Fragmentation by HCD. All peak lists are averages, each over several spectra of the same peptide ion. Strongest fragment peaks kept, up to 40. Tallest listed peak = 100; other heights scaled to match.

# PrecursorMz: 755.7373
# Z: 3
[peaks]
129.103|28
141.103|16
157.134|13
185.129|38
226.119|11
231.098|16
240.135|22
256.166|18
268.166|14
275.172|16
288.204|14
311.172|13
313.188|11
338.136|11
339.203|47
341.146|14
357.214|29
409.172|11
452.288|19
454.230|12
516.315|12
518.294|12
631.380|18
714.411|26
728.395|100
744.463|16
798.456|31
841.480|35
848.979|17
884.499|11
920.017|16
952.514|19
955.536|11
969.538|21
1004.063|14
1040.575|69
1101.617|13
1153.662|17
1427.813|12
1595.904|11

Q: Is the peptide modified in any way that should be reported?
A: No modification to report.

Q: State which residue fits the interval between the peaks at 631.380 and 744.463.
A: The spacing of 113.083 matches leucine or isoleucine (L/I), whose residue mass is 113.084.

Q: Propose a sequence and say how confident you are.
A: EEPAAATPAPTKEEVLLTEIR
Conf.: 0.99

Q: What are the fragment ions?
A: 231.098 = a2, 240.135 = internal-PAA, 288.204 = y2, 311.172 = internal-PAAA, 338.136 = b3-H2O, 409.172 = b4-H2O, 518.294 = y4, 631.380 = y5, 714.411 = y12++, 744.463 = y6, 798.456 = y14++, 848.979 = y15++, 884.499 = y16++, 920.017 = y17++, 955.536 = y18++, 1004.063 = y19++, 1101.617 = y9, 1427.813 = y12, 1595.904 = y14